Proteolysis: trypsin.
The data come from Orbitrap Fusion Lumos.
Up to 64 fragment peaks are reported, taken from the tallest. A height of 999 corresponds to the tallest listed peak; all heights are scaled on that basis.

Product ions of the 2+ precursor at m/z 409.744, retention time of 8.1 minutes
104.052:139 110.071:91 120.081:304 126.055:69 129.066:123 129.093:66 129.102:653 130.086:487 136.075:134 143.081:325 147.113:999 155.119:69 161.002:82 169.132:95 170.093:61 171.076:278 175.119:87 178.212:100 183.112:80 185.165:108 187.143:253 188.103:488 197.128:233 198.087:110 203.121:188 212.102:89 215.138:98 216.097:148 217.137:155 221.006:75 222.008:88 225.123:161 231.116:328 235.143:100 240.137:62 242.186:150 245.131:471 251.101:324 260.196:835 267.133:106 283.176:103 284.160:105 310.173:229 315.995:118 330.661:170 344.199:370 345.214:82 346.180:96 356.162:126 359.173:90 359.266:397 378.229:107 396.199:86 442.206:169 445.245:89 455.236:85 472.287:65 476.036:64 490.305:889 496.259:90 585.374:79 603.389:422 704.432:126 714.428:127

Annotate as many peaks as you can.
{"y1": 147.113, "y2": 260.196, "y3": 359.266, "y4": 490.305, "y5": 603.389, "y6": 704.432, "b2": 216.097, "y1-H2O": 129.102, "y1-NH3": 130.086, "y2-H2O": 242.186, "b2-H2O": 198.087, "b4-H2O": 442.206, "a2": 188.103, "internal LMV": 344.199, "internal TLM": 346.180, "internal TLMV": 445.245, "imm. M": 104.052}

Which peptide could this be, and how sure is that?
NTLMVIK [99%]